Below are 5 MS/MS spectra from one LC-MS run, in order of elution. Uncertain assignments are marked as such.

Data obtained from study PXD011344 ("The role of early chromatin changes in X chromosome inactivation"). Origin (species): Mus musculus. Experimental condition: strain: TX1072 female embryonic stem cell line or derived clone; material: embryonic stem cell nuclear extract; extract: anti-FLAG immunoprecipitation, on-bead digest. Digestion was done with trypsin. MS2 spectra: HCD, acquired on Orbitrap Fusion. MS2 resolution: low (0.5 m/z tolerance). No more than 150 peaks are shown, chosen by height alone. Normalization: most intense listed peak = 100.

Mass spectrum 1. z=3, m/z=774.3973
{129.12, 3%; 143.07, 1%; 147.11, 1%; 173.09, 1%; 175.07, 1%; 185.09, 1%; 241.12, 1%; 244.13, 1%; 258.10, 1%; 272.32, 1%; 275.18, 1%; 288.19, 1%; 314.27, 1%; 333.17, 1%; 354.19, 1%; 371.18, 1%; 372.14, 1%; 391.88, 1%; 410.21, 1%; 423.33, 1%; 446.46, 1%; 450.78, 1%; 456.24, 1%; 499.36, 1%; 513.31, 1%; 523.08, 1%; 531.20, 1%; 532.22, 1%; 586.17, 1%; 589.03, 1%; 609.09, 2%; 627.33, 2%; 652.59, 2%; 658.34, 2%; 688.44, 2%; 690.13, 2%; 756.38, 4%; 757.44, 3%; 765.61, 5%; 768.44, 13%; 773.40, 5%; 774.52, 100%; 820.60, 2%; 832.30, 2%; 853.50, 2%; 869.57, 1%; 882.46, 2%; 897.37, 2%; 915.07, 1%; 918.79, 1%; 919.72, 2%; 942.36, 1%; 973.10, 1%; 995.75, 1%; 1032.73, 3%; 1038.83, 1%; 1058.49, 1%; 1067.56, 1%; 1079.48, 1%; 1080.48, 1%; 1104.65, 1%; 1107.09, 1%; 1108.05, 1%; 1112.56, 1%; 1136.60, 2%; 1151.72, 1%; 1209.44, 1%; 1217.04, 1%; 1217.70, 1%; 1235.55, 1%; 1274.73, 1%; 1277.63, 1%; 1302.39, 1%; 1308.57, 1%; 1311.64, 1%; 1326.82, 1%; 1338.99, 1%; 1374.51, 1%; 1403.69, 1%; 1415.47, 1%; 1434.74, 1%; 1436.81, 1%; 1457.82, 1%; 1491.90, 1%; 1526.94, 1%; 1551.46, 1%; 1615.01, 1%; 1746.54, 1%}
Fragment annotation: {"147.11": "y1", "499.36": "y4", "627.33": "y5", "314.27": "y5++", "869.57": "y7", "1326.82": "y11", "1457.82": "y12", "918.79": "y15++", "688.44": "y17+++", "258.10": "b2", "371.18": "b3", "1209.44": "b10", "129.12": "y1-H2O", "241.12": "b2-NH3", "354.19": "b3-NH3", "456.24": "a4", "768.44": "precursor-H2O+++"}
Interpretation: QELINQHMSQIEELKSQHK via the M+1 peak - secure, 98%

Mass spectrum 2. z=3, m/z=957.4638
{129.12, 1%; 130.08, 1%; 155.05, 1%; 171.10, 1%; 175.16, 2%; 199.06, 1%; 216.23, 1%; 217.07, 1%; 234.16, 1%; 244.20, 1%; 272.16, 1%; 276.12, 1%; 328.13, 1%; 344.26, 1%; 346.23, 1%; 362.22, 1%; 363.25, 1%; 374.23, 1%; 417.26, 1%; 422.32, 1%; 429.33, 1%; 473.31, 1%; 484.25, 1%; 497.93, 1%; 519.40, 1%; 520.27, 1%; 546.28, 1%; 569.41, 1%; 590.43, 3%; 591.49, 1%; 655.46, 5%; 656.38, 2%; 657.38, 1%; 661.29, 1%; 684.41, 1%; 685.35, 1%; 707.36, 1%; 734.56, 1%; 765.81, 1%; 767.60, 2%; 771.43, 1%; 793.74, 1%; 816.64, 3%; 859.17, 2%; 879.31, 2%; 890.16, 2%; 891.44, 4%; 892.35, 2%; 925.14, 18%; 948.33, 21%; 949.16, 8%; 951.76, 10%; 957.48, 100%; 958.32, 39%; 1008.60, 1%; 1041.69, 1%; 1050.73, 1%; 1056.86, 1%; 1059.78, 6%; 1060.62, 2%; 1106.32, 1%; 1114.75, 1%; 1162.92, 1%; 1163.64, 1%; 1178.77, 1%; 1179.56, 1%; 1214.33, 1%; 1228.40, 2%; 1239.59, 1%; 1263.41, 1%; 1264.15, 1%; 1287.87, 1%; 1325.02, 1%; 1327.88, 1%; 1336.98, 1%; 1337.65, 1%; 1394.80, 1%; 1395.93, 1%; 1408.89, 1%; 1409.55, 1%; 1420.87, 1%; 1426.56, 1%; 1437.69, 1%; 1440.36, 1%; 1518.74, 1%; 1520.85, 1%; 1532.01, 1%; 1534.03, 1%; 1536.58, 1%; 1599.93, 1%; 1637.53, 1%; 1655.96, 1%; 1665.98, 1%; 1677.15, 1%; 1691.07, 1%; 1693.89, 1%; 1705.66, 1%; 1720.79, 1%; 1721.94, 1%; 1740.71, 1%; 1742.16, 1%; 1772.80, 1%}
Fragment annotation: {"234.16": "y2", "362.22": "y3", "655.46": "y6", "816.64": "y14++", "1041.69": "y18++", "1263.41": "y22++", "199.06": "b2", "346.23": "b3", "417.26": "b4", "546.28": "b5", "661.29": "b6", "520.27": "b9++", "1239.59": "b11", "129.12": "y1-H2O", "216.23": "y2-H2O", "344.26": "y3-H2O", "767.60": "y14-H3PO4++", "1056.86": "y19-H3PO4++", "1178.77": "y21-H3PO4++", "1214.33": "y22-H3PO4++", "1287.87": "y23-H3PO4++", "859.17": "y23-H3PO4+++", "1059.78": "b19-H3PO4++", "171.10": "a2", "925.14": "precursor-H3PO4+++", "951.76": "precursor-H2O+++", "656.38": "y6 iso1"}
Interpretation: TPFAEDQLHTVPERSPENS[Phospho]PPVKSK - uncertain, 60%; alternatively TPFAEDQLHTVPERS[Phospho]PENSPPVKSK - outside chance, 30%

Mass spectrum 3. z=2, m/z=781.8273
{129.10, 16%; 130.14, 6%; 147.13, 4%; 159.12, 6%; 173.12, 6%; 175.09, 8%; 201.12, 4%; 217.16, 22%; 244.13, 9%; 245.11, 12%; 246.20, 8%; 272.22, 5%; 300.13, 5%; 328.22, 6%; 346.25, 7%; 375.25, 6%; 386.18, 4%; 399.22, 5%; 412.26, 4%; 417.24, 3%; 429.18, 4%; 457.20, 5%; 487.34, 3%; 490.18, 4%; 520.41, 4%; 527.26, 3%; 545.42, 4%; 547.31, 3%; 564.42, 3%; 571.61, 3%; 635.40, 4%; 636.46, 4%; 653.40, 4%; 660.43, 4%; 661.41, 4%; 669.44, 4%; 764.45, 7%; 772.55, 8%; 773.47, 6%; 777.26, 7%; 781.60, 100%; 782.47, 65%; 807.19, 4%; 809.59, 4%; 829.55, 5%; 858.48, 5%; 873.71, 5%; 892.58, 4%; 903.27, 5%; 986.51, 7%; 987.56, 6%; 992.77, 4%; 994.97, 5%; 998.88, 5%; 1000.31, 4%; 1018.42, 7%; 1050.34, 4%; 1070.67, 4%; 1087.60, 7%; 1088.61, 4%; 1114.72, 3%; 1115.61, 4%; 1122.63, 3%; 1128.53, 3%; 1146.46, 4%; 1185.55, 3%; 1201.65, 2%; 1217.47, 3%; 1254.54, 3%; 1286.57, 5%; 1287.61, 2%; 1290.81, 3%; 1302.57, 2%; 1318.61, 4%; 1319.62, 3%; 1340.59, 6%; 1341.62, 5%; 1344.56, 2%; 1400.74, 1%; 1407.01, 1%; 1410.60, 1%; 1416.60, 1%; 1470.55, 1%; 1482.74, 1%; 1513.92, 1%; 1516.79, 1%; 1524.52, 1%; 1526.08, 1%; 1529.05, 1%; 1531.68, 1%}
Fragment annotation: {"175.09": "y1", "246.20": "y2", "375.25": "y3", "490.18": "y4", "653.40": "y5", "903.27": "y7", "1018.42": "y8", "1146.46": "y9", "1217.47": "y10", "1318.61": "y11", "245.11": "b2", "346.25": "b3", "417.24": "b4", "545.42": "b5", "660.43": "b6", "328.22": "b3-H2O", "399.22": "b4-H2O", "527.26": "b5-H2O", "217.16": "a2", "772.55": "precursor-H2O++", "1319.62": "y11 iso1"}
Interpretation: MLTAQDM[Dioxidation]SYDEAR - favoured, 65%; alternatively another sequence or form - outside chance, 35%

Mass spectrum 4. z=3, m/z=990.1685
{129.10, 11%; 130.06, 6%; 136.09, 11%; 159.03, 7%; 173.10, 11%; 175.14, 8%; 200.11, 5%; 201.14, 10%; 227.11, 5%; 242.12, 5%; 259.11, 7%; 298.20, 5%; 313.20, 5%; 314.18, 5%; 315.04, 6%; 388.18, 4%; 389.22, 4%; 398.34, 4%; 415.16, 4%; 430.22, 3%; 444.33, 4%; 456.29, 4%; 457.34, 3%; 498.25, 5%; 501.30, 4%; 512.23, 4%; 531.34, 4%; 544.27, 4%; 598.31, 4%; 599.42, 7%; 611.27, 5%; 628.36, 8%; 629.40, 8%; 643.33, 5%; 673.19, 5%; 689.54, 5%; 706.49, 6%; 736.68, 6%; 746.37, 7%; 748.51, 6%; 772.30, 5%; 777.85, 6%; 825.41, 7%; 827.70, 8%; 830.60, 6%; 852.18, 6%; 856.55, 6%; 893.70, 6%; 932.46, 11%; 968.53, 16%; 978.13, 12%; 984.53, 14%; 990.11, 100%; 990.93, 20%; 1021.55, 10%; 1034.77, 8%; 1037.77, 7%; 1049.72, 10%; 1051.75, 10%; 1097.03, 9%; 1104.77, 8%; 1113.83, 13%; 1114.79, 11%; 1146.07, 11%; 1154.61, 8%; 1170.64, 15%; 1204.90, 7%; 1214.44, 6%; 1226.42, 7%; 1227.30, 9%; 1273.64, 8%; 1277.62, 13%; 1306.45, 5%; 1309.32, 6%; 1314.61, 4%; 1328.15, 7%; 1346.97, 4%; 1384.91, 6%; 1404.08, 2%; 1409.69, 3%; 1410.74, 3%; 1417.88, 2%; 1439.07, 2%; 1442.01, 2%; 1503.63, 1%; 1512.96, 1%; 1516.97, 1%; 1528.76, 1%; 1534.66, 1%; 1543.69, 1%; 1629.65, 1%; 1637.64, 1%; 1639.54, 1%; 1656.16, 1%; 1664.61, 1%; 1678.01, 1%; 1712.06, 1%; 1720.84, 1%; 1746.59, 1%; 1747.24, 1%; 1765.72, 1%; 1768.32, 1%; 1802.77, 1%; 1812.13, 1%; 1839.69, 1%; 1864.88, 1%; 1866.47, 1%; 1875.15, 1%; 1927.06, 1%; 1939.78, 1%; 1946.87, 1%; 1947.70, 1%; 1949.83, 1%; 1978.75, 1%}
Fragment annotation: {"175.14": "y1", "389.22": "y3", "599.42": "y5", "1273.64": "y12", "827.70": "y15++", "1049.72": "y18++", "1113.83": "y19++", "1170.64": "y20++", "1227.30": "y21++", "1277.62": "y22++", "852.18": "y22+++", "1328.15": "y23++", "1384.91": "y24++", "201.14": "b2", "314.18": "b3", "415.16": "b4", "1346.97": "b24++", "932.46": "b25+++", "611.27": "b6-H2O", "1678.01": "b14-H2O", "173.10": "a2", "984.53": "precursor-H2O+++", "159.03": "imm. W"}
Interpretation: AELTTLLEQ[Deamidated]WEKDHGSGQDMVPILTR - uncertain, 60%; alternatively AELTTLLEQWEKDHGSGQDMVPILTR via the M+1 peak - outside chance, 30%

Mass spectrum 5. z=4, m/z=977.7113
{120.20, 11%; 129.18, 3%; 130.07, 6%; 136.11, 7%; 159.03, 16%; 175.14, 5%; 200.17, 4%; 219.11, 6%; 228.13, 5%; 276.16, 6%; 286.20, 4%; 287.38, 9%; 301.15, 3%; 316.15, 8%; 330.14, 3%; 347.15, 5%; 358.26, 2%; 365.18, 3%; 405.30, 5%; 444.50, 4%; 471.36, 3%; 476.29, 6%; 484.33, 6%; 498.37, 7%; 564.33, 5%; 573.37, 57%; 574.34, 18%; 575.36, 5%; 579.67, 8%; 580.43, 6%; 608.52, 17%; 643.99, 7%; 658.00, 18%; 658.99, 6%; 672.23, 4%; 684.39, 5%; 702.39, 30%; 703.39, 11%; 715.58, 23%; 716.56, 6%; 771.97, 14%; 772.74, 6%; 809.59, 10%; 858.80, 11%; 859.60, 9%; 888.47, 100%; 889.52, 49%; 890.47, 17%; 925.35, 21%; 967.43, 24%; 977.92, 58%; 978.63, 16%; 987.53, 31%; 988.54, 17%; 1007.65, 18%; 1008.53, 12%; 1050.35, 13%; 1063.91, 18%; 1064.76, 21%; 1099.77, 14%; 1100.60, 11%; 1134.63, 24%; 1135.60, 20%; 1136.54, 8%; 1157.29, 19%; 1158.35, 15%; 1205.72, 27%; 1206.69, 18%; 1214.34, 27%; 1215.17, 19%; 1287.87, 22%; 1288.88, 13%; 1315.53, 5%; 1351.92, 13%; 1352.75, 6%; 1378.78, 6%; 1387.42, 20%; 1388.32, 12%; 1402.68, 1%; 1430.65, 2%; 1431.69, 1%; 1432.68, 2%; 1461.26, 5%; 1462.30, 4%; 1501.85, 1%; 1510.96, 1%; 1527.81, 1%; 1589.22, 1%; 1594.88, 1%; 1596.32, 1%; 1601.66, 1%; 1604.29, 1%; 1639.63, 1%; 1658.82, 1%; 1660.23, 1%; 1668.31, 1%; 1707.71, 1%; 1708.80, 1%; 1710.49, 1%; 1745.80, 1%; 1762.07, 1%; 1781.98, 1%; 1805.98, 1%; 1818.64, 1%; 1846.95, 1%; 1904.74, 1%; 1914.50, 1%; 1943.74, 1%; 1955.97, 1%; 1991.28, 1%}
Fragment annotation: {"175.14": "y1", "405.30": "y3", "476.29": "y4", "573.37": "y5", "287.38": "y5++", "702.39": "y6", "888.47": "y7", "987.53": "y8", "1134.63": "y9", "1205.72": "y10", "228.13": "b2", "365.18": "b3", "219.11": "b4++", "564.33": "b5", "498.37": "b9++", "579.67": "b10++", "608.52": "b11++", "658.00": "b12++", "715.58": "b13++", "1007.65": "b18++", "1063.91": "b19++", "1099.77": "b20++", "1157.29": "b21++", "1214.34": "b22++", "1287.87": "b23++", "858.80": "b23+++", "1351.92": "b24++", "1387.42": "b25++", "925.35": "b25+++", "684.39": "y6-H2O", "347.15": "b3-H2O", "200.17": "a2", "967.43": "a9", "771.97": "b14++ or b21+++", "120.20": "imm. F", "136.11": "imm. Y", "159.03": "imm. W", "574.34": "y5 iso1", "703.39": "y6 iso1", "889.52": "y7 iso1", "988.54": "y8 iso1", "1135.60": "y9 iso1", "1206.69": "y10 iso1"}
Interpretation: ARHAQGGMWYGVDINNENIADNFQAFVWEPAMVR via the M+1 peak - uncertain, 40%; alternatively ARHAQGGMWYGVDINNENIADN[Deamidated]FQAFVWEPAMVR - outside chance, 10%; alternatively ARHAQGGMWYGVDINNEN[Deamidated]IADNFQAFVWEPAMVR - outside chance, 10%; alternatively ARHAQGGMWYGVDINN[Deamidated]ENIADNFQAFVWEPAMVR - outside chance, 10%; alternatively another sequence or form - outside chance, 30%